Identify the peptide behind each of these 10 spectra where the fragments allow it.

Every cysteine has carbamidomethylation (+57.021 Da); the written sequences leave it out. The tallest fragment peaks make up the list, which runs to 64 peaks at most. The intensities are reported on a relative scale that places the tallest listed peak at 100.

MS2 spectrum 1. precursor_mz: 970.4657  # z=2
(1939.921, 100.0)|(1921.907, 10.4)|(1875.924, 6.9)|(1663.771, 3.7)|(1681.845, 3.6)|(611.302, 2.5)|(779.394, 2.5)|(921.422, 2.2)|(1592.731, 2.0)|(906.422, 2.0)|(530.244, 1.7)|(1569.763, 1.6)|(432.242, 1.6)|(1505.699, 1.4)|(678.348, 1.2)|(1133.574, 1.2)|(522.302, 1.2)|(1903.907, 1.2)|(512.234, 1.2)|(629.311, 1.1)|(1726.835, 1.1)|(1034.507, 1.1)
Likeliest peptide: LYASDQEVLDM[Oxidation]HSFLR
Probability correct: 85%
Next best: something else (confidence 15%)
Fragment annotation:
  522.302 y4
  906.422 b8
  921.422 y7
  1034.507 y8
  1133.574 y9
  1505.699 y12
  1592.731 y13
  1663.771 y14
  1939.921 parent

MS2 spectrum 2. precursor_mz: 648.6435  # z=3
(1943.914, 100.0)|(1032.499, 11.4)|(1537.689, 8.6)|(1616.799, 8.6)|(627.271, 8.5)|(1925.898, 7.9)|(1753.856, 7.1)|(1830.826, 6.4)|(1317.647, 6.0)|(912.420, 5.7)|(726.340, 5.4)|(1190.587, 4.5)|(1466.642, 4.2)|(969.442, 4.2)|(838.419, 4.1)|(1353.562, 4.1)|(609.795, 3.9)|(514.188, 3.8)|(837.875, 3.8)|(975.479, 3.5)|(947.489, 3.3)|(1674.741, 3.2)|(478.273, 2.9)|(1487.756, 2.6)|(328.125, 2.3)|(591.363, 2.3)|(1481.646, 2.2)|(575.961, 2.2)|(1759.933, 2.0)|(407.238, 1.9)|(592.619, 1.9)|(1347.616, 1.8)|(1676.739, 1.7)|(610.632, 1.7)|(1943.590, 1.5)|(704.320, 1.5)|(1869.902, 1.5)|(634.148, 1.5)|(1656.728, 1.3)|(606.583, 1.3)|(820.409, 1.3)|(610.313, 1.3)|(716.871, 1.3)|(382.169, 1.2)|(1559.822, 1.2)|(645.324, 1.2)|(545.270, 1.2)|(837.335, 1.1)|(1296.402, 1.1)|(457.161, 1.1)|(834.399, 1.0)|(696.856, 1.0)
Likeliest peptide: LGVHALSCHGWVLGEHGD
Probability correct: 99%
Fragment annotation:
  328.125 y3
  407.238 b4
  457.161 y4
  478.273 b5
  514.188 y5
  591.363 b6
  609.795 b11²⁺
  627.271 y6
  726.340 y7
  820.409 b8-H2O
  837.875 y15²⁺
  838.419 b8
  912.420 y8
  947.489 a9
  969.442 y9
  975.479 b9
  1032.499 b10
  1317.647 b12
  1353.562 y12
  1466.642 y13
  1487.756 b14
  1537.689 y14
  1616.799 b15
  1656.728 y15-H2O
  1674.741 y15
  1753.856 b16
  1830.826 y17
  1943.914 parent

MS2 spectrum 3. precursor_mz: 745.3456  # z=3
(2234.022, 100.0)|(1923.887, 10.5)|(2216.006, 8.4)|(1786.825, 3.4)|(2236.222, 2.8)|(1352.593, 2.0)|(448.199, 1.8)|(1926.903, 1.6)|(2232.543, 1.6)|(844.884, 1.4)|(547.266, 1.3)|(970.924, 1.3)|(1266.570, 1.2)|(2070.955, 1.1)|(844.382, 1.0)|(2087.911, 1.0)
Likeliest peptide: YFHVVIAGPQDSPFEGGTFK and a calcium ion in place of two protons (+37.947 Da), position not fixed by the fragments
Probability correct: 40%
Next best: something else (confidence 60%)
Fragment annotation:
  448.199 b3
  547.266 b4
  844.382 y16²⁺
  844.884 y16²⁺ iso1
  970.924 b18²⁺
  1786.825 y17
  1923.887 y18
  2070.955 y19
  2087.911 b19
  2234.022 parent

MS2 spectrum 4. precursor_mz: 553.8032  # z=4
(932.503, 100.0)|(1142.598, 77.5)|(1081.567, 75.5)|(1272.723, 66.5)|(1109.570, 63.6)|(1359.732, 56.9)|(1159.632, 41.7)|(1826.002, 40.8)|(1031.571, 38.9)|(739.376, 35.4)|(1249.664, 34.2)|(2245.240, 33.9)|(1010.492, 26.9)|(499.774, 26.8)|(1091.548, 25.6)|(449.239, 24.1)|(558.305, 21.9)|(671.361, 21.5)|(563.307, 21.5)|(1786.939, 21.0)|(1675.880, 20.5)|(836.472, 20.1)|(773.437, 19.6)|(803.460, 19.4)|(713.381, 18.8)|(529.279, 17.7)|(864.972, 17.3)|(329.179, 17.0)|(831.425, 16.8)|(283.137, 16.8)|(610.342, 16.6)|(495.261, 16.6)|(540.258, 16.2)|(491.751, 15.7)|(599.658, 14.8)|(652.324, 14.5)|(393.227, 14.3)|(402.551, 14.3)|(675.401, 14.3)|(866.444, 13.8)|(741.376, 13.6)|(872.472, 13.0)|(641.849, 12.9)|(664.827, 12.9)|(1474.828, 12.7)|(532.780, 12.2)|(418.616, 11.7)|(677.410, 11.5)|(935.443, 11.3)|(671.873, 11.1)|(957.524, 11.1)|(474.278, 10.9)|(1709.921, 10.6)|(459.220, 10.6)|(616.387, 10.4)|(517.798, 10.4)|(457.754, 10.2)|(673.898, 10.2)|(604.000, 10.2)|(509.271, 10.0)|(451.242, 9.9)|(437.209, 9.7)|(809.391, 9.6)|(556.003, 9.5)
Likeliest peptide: SLWPGQALSLQVEQLLHHR
Probability correct: 99%
Fragment annotation:
  329.179 int SLQ
  449.239 y3
  457.754 y7-H2O²⁺
  671.361 y17³⁺
  671.873 y11-NH3²⁺
  675.401 y5
  803.460 y6
  836.472 y14²⁺
  864.972 y15²⁺
  932.503 y7
  1031.571 y8
  1142.598 y9-NH3
  1159.632 y9
  1272.723 y10
  1359.732 y11
  1826.002 y16

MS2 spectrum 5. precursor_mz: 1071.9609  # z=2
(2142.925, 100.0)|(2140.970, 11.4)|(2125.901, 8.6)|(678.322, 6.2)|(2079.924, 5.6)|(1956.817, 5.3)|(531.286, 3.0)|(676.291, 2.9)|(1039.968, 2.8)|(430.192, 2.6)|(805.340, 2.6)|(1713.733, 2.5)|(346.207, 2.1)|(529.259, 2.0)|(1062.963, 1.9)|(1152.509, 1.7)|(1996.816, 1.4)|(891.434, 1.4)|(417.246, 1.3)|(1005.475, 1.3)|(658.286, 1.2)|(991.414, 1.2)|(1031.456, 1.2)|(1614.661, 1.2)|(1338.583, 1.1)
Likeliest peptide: SVNEVM[Oxidation]EWM[Dioxidation]NNVMNAQAK
Probability correct: 50%
Next best: SVNEVM[Oxidation]EWMNNVM[Dioxidation]NAQAK (confidence 40%); something else (confidence 10%)
The site of the modification is ambiguous.
Fragment annotation (top candidate):
  346.207 y3
  417.246 y4
  430.192 b4
  529.259 b5
  531.286 y5
  658.286 b6-H2O
  676.291 b6
  805.340 b7
  991.414 b8
  1039.968 parent-CH4SO²⁺
  1062.963 parent-H2O²⁺
  1152.509 y10
  1338.583 y11
  1614.661 y13
  1713.733 y14
  1956.817 y16
  1996.816 b17
  2142.925 parent

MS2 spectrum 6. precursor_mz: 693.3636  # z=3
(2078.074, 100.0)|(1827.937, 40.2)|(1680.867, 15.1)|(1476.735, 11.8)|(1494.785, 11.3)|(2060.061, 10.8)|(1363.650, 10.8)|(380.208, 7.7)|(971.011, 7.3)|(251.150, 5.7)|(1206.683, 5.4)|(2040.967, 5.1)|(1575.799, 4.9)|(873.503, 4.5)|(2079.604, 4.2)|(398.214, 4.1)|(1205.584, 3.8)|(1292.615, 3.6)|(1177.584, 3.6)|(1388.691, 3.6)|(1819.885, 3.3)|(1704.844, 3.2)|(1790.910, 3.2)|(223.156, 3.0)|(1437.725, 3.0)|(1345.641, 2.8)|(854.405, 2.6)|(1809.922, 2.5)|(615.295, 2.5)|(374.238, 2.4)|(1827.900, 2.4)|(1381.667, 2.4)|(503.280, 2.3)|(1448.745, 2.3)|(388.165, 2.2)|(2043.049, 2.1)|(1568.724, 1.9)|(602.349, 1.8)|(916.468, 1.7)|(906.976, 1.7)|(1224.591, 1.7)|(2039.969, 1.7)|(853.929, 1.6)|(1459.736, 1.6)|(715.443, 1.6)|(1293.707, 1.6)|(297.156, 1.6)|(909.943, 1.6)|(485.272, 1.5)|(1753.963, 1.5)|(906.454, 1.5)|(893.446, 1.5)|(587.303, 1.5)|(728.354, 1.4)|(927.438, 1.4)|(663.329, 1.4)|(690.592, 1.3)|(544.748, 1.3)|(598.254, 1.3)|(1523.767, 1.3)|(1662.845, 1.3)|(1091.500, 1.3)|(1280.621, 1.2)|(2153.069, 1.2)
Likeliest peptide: HIFWGSGSHT[Dehydrated]LSALVENLK
Probability correct: 70%
Next best: HIFWGSGS[Dehydrated]HTLSALVENLK (confidence 15%); something else (confidence 15%)
The site of the modification is ambiguous.
Fragment annotation (top candidate):
  223.156 a2
  251.150 b2
  374.238 y3
  380.208 b3-H2O
  398.214 b3
  485.272 y4-H2O
  503.280 y4
  602.349 y5
  728.354 b6
  873.503 y8
  909.943 b17²⁺
  971.011 y18²⁺
  1177.584 a11
  1205.584 b11
  1206.683 y11
  1292.615 b12
  1293.707 y12
  1345.641 b13-H2O
  1363.650 b13
  1448.745 a14
  1476.735 b14
  1494.785 y15
  1575.799 b15
  1662.845 y16-H2O
  1680.867 y16
  1704.844 b16
  1809.922 y17-H2O
  1827.937 y17
  2078.074 parent

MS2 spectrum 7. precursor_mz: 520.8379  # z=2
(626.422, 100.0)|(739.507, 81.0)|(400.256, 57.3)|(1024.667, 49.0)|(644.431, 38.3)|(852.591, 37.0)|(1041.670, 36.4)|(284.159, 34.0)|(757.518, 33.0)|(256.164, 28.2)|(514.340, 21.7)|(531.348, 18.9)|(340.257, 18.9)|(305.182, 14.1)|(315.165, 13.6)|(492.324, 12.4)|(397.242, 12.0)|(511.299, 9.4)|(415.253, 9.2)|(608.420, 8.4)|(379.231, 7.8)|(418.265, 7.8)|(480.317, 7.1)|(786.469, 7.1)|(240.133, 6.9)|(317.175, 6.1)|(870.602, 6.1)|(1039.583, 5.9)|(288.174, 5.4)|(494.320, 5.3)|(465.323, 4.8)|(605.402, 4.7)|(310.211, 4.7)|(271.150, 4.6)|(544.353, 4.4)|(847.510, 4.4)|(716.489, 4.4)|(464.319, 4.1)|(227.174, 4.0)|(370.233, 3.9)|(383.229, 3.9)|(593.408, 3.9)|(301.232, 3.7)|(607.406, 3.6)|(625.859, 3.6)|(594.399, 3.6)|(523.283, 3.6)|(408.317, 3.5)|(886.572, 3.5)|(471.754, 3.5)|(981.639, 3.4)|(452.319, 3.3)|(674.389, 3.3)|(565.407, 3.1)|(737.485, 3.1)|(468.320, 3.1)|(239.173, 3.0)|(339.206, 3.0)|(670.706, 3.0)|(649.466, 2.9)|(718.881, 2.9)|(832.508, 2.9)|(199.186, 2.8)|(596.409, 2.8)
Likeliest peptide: ST[Dehydrated]LLLLLTGK
Probability correct: 25%
Next best: S[Dehydrated]TLLLLLTGK (confidence 15%); something else (confidence 60%)
The site of the modification is ambiguous.
Fragment annotation (top candidate):
  227.174 int LL
  256.164 a3
  284.159 b3
  305.182 y3
  310.211 int T[Dehydrated]LL
  340.257 int LLL
  379.231 b4-H2O
  397.242 b4
  400.256 y4-H2O
  418.265 y4
  468.320 y9-H2O²⁺
  531.348 y5
  605.402 b6-H2O
  626.422 y6-H2O
  644.431 y6
  739.507 y7-H2O
  757.518 y7
  852.591 y8-H2O
  870.602 y8

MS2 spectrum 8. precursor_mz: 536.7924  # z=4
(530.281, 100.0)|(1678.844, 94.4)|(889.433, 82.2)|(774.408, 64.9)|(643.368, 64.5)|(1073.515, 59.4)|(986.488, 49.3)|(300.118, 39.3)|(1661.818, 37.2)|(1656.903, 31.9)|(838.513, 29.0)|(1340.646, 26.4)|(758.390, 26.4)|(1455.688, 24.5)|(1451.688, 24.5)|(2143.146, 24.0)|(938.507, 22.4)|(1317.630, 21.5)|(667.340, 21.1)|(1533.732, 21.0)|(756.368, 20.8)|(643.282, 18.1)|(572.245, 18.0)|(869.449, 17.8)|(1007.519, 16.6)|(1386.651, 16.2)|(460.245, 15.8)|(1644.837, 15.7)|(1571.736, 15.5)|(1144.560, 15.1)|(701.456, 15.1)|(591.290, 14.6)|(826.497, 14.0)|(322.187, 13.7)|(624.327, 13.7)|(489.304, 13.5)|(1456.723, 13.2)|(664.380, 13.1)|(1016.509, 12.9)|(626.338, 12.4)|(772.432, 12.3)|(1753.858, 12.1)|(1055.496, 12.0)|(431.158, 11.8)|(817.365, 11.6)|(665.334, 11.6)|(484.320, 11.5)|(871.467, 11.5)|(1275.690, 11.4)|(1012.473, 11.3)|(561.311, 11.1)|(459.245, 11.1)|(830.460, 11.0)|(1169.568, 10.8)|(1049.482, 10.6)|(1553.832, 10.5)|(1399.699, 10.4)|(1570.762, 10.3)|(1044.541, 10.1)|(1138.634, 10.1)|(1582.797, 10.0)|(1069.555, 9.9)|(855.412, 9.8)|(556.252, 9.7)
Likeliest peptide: SPSHYALLHYHHGAVTLLK
Probability correct: 90%
Fragment annotation:
  561.311 y10-NH3²⁺
  572.245 b5
  591.290 b16³⁺
  643.282 b6
  701.456 y7
  756.368 b7
  838.513 y8
  869.449 b8
  1138.634 y10
  1169.568 b10
  1275.690 y11
  1571.736 b14
  1753.858 b16-H2O

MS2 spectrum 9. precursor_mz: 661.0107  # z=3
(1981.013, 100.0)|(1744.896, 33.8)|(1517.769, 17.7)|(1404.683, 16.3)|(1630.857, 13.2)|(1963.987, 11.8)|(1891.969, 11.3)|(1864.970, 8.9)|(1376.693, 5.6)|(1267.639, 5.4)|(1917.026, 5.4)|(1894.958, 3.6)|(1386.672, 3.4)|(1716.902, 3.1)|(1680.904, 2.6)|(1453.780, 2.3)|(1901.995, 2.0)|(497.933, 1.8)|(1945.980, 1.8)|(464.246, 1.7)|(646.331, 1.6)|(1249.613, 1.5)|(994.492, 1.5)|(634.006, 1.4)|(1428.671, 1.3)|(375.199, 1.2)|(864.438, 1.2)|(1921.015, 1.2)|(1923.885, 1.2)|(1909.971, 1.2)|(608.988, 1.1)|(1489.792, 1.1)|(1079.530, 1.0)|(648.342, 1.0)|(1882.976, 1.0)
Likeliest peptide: RRPVM[Oxidation]SNHTATHILNFA
Probability correct: 60%
Next best: something else (confidence 40%)
Fragment annotation:
  375.199 int LNF
  464.246 y4
  864.438 b15-NH3²⁺
  994.492 b8
  1249.613 b11-H2O
  1267.639 b11
  1376.693 a12
  1386.672 b12-H2O
  1404.683 b12
  1453.780 b13-CH4SO
  1517.769 b13
  1630.857 b14
  1680.904 b15-CH4SO
  1716.902 a15
  1744.896 b15
  1891.969 b16
  1981.013 parent

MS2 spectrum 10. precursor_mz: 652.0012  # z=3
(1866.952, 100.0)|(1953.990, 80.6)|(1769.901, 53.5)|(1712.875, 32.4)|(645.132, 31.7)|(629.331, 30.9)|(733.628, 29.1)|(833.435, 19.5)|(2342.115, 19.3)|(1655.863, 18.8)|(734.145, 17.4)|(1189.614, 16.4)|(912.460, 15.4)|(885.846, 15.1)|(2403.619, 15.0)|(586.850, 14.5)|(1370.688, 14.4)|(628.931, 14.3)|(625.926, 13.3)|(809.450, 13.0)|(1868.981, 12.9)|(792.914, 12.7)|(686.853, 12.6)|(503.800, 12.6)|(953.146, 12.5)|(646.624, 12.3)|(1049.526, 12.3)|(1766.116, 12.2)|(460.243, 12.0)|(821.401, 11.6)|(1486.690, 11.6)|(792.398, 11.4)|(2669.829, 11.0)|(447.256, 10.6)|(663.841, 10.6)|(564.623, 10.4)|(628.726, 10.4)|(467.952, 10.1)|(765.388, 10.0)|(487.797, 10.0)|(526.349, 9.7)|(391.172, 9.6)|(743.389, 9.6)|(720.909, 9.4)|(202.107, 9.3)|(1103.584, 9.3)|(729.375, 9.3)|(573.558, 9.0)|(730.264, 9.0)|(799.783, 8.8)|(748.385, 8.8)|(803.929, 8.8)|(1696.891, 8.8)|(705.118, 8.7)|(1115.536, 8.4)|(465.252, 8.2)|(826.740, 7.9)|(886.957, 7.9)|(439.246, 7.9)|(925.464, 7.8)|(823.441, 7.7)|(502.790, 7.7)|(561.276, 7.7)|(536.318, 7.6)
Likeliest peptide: SPGGATIHALHFLESGGFR
Probability correct: 99%
Fragment annotation:
  765.388 y7
  792.398 b9
  792.914 y14²⁺
  912.460 y8
  925.464 y18-NH3²⁺
  1049.526 y9
  1189.614 b12
  1370.688 y12
  1655.863 y15
  1712.875 y16
  1769.901 y17
  1866.952 y18
  1953.990 parent

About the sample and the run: Organism of origin: Mus musculus. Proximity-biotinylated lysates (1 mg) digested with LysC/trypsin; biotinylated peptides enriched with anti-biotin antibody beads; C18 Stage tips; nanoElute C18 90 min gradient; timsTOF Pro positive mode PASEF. Peptides were produced with trypsin as the protease. For these measurements the instrument was timsTOF Pro. The software merged each recognised isotope cluster into one peak at charge 1.